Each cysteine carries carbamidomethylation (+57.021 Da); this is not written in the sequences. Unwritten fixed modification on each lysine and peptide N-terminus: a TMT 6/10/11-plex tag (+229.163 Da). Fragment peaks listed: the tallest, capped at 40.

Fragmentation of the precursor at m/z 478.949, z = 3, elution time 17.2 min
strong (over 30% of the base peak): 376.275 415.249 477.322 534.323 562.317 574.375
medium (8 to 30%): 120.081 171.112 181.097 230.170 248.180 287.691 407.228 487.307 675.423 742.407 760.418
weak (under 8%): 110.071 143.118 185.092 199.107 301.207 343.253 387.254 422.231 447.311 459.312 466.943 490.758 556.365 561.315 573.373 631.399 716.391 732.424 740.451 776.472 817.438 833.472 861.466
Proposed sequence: ANFPTTPTK [0.99]
Modifications: only the fixed ones
Species: Chaetomium thermophilum
Neutral mass: 1433.825 Da
Residues whose order the peaks leave open: none
Marked peaks: y1 at 376.275, y2 at 477.322, y3 at 574.375, y3²⁺ at 287.691, y4 at 675.423, y5 at 776.472, b1 at 301.207, b2 at 415.249, b3 at 562.317, b5 at 760.418, b6 at 861.466, y2-H2O at 459.312, y3-H2O at 556.365, b5-H2O at 742.407, a2 at 387.254, a3 at 534.323, a5 at 732.424, a6 at 833.472, PT-CO internal at 171.112, PT-H2O internal at 181.097, PT internal at 199.107, Imm-F at 120.081, cleaved tag at 230.170

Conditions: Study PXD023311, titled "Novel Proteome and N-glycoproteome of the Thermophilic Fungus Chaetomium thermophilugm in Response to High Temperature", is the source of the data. The sample material stems from Thermochaetoides thermophila. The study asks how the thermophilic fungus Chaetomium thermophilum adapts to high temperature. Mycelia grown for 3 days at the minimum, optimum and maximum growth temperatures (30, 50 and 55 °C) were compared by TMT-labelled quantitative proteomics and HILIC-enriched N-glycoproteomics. Sample details: strain: CGMCC 3.17990; material: mycelium; medium: CCM medium; time: 3 days growth; temperature: 30, 50 and 55 °C mixed in one TMT set; fraction: 18. The sample was digested using trypsin. The spectra come from Q Exactive Plus, and fragmentation was by HCD.